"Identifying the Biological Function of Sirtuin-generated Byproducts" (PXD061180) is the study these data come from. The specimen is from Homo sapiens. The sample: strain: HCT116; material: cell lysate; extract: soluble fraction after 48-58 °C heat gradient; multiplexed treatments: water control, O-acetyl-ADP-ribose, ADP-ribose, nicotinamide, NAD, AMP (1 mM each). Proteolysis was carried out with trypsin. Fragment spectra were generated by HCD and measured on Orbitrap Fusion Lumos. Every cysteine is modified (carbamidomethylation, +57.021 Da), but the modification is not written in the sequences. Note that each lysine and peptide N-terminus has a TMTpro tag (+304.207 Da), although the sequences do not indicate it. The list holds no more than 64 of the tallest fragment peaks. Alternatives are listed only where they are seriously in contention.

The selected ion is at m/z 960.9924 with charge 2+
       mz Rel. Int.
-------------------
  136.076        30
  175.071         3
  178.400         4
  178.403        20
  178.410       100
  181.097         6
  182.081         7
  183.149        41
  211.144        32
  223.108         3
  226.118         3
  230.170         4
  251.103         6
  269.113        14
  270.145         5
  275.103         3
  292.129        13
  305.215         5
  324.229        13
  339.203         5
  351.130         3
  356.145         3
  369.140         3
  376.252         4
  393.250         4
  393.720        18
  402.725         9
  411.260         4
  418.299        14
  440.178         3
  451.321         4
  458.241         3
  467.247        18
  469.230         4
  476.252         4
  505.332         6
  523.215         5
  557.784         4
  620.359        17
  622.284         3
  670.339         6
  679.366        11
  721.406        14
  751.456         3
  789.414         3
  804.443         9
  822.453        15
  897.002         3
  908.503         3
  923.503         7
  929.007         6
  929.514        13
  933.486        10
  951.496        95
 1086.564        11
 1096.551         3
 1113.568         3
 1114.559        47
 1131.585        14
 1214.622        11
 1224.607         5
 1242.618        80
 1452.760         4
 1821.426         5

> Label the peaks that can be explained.
y1 +Y	182.081
y2 +S	269.113
y3 +S	356.145
y4 +L	469.230
y6 +PI	679.366
b1 +L	418.299
b2 +S	505.332
b3 +D	620.359
b4 +T	721.406
b5 +T	822.453
b6 +E	951.496
b7 +Y	1114.559
b8 +Q	1242.618
b10 +PI	1452.760
y2-H2O	251.103
y7-H2O	789.414
b5-H2O	804.443
b6-H2O	933.486
b7-H2O	1096.551
b8-H2O	1224.607
a6	923.503
a7	1086.564
a8	1214.622
SS internal	175.071
PI-CO internal	183.149
PI internal	211.144
QP internal	226.118
YQ internal	292.129
PIL internal	324.229
QPI internal	339.203
PILS internal	411.260
immonium Y	136.076
whole tag	305.215

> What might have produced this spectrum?
LSDTTEYQPILSSY (almost certain)

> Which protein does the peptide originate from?
Regulation of nuclear pre-mRNA domain-containing protein 2 (RPRD2, Q5VT52), residues 863 to 876.

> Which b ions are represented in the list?
b1, b2, b3, b4, b5, b6, b7, b8 and b10.